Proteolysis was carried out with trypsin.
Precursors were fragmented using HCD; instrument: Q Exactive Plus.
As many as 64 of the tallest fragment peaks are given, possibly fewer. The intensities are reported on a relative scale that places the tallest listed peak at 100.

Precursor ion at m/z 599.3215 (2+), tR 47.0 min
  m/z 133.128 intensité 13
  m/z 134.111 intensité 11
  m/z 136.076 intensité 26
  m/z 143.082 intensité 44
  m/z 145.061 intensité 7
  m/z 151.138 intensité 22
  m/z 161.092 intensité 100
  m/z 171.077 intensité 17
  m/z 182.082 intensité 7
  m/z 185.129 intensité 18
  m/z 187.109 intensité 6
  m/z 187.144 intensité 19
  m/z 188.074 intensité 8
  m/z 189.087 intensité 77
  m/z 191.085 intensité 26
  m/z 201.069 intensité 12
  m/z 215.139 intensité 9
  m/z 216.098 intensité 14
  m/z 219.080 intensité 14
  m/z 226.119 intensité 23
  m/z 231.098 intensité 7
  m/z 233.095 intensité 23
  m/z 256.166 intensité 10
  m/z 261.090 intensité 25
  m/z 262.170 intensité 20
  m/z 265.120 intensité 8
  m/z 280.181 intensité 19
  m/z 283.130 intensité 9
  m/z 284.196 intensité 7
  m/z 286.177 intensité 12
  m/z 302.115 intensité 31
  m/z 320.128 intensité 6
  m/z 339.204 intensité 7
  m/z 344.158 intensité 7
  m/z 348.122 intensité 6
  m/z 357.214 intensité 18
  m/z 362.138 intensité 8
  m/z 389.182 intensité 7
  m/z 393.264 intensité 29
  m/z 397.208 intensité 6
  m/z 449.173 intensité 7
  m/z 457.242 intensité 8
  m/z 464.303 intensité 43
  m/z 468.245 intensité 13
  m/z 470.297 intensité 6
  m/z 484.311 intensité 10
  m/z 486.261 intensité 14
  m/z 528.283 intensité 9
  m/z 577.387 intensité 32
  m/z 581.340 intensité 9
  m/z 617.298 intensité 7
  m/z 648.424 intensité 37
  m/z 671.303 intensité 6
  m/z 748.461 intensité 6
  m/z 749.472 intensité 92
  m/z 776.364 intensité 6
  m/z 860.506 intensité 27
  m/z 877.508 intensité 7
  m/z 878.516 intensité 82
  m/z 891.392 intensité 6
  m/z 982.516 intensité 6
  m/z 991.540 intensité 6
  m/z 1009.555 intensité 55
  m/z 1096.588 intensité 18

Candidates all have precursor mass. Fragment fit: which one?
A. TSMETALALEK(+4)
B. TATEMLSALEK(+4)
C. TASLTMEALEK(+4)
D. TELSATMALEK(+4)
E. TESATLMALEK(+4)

A, i.e. TSMETALALEK(+4).

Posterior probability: 0.99
Annotation:
mz,ion
151.138,y1
280.181,y2
393.264,y3
464.303,y4
577.387,y5
648.424,y6
749.472,y7
878.516,y8
1009.555,y9
1096.588,y10
189.087,b2
320.128,b3
449.173,b4
133.128,y1-H2O
134.111,y1-NH3
262.170,y2-H2O
860.506,y8-H2O
991.540,y9-H2O
171.077,b2-H2O
302.115,b3-H2O
161.092,a2
185.129,int. AL
191.085,int. SM-CO
201.069,int. SM-H2O
219.080,int. SM
231.098,int. ET
233.095,int. ME-CO
256.166,int. ALA
261.090,int. ME
286.177,int. TAL
348.122,int. SME
357.214,int. TALA
362.138,int. MET